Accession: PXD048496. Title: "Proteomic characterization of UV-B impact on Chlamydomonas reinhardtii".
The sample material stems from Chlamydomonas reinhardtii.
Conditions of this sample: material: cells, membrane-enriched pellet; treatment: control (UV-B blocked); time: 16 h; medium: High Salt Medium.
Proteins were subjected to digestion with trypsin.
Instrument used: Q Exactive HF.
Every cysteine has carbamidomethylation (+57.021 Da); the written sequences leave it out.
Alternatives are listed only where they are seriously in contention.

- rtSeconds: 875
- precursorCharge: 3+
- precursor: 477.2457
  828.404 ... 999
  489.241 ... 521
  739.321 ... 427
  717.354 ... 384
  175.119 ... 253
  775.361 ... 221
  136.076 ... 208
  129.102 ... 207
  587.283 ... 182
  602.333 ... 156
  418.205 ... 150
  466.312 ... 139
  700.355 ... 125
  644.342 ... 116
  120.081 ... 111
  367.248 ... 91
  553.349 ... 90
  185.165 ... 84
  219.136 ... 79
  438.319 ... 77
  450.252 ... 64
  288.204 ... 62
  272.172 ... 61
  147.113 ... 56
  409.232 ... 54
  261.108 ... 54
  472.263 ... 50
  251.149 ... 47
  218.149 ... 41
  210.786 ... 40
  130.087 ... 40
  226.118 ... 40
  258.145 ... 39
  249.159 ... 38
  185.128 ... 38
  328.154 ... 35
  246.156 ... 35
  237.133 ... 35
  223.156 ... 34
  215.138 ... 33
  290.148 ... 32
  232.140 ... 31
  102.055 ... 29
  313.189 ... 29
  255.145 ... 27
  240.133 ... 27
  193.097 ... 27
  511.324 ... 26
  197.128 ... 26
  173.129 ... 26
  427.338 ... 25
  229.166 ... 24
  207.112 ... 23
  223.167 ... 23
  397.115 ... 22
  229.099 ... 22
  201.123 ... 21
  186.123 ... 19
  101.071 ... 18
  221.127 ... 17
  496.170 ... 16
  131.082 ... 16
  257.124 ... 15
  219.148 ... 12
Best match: RPLVSCDLAQDR
Assignment confidence: confident
Calculated mass: 1428.7143 Da
Mass error: +0.6 ppm
Intensity explained: 50%
Cleavages seen: 9 of 11
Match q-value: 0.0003
Source protein: DOMON domain-containing protein (CHLRE_03g201300v5, A0A2K3DZF2)
Protein positions: 135-146
Taxon: Chlamydomonas reinhardtii
Precursor neutral mass: 1428.715 Da
Order taken from the database: R1-L3
Assignments: 101.071 immonium Q; 175.119 y1; 185.128 int LA; 237.133 b2-17; 290.148 y2; 313.189 int LAQ; 367.248 b3; 418.205 y3; 438.319 a4; 466.312 b4; 489.241 y4; 553.349 b5; 602.333 y5; 717.354 y6; 828.404 b7